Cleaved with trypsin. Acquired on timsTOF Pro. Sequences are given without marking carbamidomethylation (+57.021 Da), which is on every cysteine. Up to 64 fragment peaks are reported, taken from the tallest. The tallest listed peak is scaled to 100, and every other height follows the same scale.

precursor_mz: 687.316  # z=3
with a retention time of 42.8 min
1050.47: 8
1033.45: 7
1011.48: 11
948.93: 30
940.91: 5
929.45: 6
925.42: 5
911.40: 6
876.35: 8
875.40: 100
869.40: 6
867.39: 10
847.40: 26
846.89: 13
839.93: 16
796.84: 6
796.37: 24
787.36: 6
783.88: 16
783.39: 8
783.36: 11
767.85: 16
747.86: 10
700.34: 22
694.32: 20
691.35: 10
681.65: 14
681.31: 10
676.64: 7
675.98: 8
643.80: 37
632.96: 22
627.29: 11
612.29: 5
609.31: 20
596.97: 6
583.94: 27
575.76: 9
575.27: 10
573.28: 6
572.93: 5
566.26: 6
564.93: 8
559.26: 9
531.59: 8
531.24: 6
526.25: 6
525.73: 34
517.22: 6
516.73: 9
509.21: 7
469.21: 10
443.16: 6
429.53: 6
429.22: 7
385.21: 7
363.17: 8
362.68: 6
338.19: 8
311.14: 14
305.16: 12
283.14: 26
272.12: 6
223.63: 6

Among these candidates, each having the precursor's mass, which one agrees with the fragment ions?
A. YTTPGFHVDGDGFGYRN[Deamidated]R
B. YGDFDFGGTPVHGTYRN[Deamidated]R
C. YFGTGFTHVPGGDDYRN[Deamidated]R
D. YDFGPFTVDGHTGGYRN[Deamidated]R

Candidate C: YFGTGFTHVPGGDDYRN[Deamidated]R.

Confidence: 98%
Peaks accounted for: {"875.40": "y16++", "643.80": "y11++", "525.73": "y9++", "948.93": "y17++", "583.94": "y16+++", "283.14": "a2", "847.40": "y15++ M+1", "796.37": "y14++", "632.96": "y17+++", "694.32": "y12++", "609.31": "y4", "767.85": "y13++", "311.14": "b2", "681.65": "p-NH3+++", "846.89": "y15++", "305.16": "y4++", "469.21": "b4", "681.31": "p-H2O+++", "575.27": "y10++", "516.73": "y9-H2O++", "564.93": "y15+++", "363.17": "internal FGTG", "1050.47": "y9", "1033.45": "y9-NH3", "429.22": "y3-NH3", "517.22": "y9-NH3++", "787.36": "y14-H2O++", "911.40": "b8", "566.26": "y10-H2O++", "362.68": "y5++"}